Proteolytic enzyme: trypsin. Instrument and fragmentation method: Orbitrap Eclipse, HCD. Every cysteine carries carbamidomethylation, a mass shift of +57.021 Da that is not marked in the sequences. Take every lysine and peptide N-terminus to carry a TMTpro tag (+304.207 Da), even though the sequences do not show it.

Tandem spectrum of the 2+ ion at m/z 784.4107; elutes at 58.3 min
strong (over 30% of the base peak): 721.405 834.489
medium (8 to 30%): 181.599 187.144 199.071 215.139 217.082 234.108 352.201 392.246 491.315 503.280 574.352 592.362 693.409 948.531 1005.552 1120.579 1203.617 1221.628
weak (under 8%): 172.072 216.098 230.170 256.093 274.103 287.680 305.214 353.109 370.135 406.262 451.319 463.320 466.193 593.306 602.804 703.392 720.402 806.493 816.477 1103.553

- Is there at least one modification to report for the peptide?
  The answer is no.

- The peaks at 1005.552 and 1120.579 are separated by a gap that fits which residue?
  A residue mass of 115.027, that of aspartate (D), matches the observed gap of 115.027.

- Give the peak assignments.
  234.108,y2
392.246,b1
491.315,b2
592.362,b3
721.405,b4
834.489,b5
948.531,b6
1005.552,b7
1120.579,b8
1221.628,b9
216.098,y2-H2O
217.082,y2-NH3
574.352,b3-H2O
703.392,b4-H2O
816.477,b5-H2O
1103.553,b8-NH3
1203.617,b9-H2O
463.320,a2
693.409,a4
806.493,a5
172.072,internal NG
187.144,internal TI-CO
215.139,internal TI
256.093,internal GDT-H2O
274.103,internal GDT
305.214,tag ion

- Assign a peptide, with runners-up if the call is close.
  SVTELNGDTITN
Posterior probability: 99%
Other contenders: nothing close